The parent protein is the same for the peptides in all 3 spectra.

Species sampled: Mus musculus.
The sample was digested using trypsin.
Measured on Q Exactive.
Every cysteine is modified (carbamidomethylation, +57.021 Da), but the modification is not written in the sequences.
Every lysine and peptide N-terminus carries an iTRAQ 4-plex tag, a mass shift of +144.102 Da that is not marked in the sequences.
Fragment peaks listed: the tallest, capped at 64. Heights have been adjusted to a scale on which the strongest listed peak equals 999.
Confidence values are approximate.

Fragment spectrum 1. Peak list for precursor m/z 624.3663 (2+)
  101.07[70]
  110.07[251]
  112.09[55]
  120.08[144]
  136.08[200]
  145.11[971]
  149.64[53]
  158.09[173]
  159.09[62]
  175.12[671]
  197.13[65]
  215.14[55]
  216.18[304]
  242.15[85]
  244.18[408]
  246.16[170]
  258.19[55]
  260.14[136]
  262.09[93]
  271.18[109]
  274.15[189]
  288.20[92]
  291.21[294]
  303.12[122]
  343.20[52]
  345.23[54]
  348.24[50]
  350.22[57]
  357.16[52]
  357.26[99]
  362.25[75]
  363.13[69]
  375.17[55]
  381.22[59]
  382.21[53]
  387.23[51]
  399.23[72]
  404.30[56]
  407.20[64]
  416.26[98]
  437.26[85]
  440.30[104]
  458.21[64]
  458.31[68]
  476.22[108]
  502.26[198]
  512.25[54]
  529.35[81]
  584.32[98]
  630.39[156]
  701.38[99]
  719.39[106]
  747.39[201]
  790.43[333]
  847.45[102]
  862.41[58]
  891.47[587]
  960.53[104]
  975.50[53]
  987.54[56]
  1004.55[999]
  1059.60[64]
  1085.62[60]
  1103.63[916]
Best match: VLTCTLQLR (prob. 99%)
Assigned peaks:
y1 175.12
y2 288.20
y3 416.26
y4 529.35
y5 630.39
y6 790.43
y7 891.47
y8 1004.55
b1 244.18
b2 357.26
b3 458.31
b5 719.39
b7 960.53
y1-NH3 158.09
y2-NH3 271.18
y3-NH3 399.23
b3-H2O 440.30
b5-H2O 701.38
a1 216.18
internal-LT-H2O 197.13
internal-LT 215.14
internal-LQ 242.15
internal-TC 262.09
internal-TLQ 343.20
internal-LTC-H2O 357.16
internal-TCT 363.13
internal-LTC 375.17
imm(Q) 101.07
imm(R-NH3) 112.09
tag ion 145.11

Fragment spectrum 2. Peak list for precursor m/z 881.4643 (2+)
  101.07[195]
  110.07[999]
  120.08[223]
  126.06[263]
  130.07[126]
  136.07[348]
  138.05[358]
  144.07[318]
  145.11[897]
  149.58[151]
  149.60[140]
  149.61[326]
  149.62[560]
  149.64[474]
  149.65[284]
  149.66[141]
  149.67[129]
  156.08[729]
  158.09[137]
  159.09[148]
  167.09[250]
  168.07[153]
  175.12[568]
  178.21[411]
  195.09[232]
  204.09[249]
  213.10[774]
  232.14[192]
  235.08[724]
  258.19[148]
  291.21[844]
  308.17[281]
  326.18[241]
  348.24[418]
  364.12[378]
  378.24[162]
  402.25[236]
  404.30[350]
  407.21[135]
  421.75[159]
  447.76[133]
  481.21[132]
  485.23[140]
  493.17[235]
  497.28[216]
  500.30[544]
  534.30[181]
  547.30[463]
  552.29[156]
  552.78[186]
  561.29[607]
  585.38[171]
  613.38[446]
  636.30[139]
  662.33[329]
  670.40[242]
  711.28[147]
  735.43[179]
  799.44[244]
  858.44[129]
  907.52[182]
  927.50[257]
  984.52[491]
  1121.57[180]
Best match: IQNIGEQGHMALLGH (prob. 99%)
Assigned peaks:
y1 156.08
y2 213.10
y3 326.18
b1 258.19
b3 500.30
b4 613.38
b5 670.40
b6 799.44
b7 927.50
b8 984.52
b9 1121.57
b9++ 561.29
b11++ 662.33
y2-H2O 195.09
y3-H2O 308.17
b9-H2O++ 552.29
b9-NH3++ 552.78
a4 585.38
imm(Q) 101.07
imm(H) 110.07
tag ion 145.11

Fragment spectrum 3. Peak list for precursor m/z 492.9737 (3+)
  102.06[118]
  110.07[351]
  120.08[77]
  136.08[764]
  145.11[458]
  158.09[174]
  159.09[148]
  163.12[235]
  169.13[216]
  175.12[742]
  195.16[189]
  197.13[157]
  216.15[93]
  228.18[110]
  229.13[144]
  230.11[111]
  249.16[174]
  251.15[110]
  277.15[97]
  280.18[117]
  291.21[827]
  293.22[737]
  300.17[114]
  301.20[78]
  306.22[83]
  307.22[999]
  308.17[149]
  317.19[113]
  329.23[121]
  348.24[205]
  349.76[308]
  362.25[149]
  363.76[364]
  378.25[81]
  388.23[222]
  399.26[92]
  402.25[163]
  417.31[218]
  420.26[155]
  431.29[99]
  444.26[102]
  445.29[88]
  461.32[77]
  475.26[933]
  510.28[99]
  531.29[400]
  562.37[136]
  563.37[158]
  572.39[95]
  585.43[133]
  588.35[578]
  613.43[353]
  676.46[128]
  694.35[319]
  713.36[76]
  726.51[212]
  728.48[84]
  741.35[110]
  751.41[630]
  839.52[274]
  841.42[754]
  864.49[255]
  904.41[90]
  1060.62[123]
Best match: KPVIYLSAAAR (prob. 99%)
Assigned peaks:
y1 175.12
y3 317.19
y4 388.23
y5 475.26
y6 588.35
y7 751.41
y8 864.49
y10 1060.62
b1 417.31
b3 613.43
b3++ 307.22
b4 726.51
b4++ 363.76
b5++ 445.29
y1-NH3 158.09
y2-NH3 229.13
y3-NH3 300.17
a3 585.43
internal-PV-CO 169.13
internal-PV 197.13
internal-SAA 230.11
internal-IY-CO 249.16
internal-IY 277.15
imm(Y) 136.08
tag ion 145.11

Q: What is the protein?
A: Pyridoxal-dependent decarboxylase domain-containing protein 1 (Pdxdc1, Q99K01).

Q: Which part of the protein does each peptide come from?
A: IQNIGEQGHMALLGH (82-96), KPVIYLSAAAR (173-183), VLTCTLQLR (488-496).

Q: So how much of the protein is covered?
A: 35 of 787 residues; coverage 4%.